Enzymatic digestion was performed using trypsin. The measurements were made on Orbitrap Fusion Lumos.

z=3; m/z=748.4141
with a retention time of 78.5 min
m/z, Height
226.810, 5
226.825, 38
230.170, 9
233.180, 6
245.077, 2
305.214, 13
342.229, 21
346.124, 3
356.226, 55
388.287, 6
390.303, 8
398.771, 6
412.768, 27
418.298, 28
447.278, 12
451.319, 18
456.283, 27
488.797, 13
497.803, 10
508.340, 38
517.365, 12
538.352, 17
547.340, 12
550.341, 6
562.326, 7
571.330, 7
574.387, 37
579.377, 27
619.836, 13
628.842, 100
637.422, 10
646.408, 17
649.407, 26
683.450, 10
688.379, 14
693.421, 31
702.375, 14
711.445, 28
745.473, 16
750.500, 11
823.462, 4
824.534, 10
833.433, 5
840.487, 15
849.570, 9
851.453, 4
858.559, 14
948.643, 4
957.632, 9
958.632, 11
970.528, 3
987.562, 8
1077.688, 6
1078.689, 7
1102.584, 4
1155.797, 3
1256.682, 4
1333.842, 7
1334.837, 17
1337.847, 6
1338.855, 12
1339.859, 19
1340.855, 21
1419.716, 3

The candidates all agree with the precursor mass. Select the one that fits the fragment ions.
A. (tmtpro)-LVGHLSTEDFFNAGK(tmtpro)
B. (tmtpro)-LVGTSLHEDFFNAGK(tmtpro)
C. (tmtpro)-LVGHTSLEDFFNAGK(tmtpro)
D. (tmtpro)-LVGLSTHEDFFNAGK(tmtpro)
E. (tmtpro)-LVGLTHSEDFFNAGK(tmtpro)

Answer: A

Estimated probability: 99%
Peak annotations:
internal ED	245.077
tag ion	305.214
internal TED	346.124
b4^2	356.226
a1	390.303
b5^2	412.768
b1	418.298
b6-H2O^2	447.278
y1	451.319
b6^2	456.283
b7-H2O^2	497.803
y2	508.340
b2	517.365
b8-H2O^2	562.326
b8^2	571.330
b3	574.387
y3	579.377
b9-H2O^2	619.836
b9^2	628.842
a4	683.450
y4	693.421
b10^2	702.375
b4	711.445
y5-NH3	823.462
b5	824.534
y5	840.487
y6-NH3	970.528
y6	987.562
y7	1102.584
b9	1256.682
y10	1419.716
Likely co-fragmented peptide: (tmtpro)-IEVVLVSK(tmtpro)/2 at m/z 747.99, with y2 538.352, b2 547.340, y3 637.422, b3 646.408, b4 745.473, y4 750.500, y5 849.570, b5 858.559, y6 948.643, b6 957.632, y7 1077.688